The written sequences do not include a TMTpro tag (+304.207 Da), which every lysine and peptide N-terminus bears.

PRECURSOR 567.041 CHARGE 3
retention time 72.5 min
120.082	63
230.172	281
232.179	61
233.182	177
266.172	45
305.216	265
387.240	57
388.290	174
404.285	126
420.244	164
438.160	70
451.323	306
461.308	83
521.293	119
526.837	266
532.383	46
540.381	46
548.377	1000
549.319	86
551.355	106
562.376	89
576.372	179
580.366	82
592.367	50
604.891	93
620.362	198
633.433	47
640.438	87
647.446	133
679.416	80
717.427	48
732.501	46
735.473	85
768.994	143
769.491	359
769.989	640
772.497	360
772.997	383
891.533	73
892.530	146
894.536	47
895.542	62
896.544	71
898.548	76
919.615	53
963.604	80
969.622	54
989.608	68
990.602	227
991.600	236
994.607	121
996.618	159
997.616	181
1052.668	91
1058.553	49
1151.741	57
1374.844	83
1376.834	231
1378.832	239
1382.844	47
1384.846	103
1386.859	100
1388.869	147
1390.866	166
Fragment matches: y1 +K 451.32, y2 +P 548.38, y3 +V 647.45, y4++ +K 540.38, y6++ +TV 640.44, b1 +D 420.24, b2 +T 521.29, b3 +V 620.36, b4 +K 1052.67, b4++ 526.84, b5 +V 1151.74, b5++ 576.37, a3 592.37, int(TVK) 633.43, int(TVKV) 732.50, tag ion 305.22
Hits: {"DTVKVPK": "near certain, 99%"}
Formula: C59[13C]21H138N12[15N]6O20; Monoisotopic mass: 1698.0861 Da; Cleavages seen: 6 of 6; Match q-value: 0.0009; Protein: Epsin-2 (Epn2, Q8CHU3); Protein positions: 270-276; Organism: Mus musculus; Precursor neutral mass: 1698.101 Da

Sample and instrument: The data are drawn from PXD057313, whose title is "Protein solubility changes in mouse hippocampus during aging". The material is from Mus musculus. Recorded for this sample: run type: fraction series; material: hippocampus; fraction: 8. Digestion of the proteins employed trypsin. The instrument was Orbitrap Exploris 480, and the fragmentation method was HCD.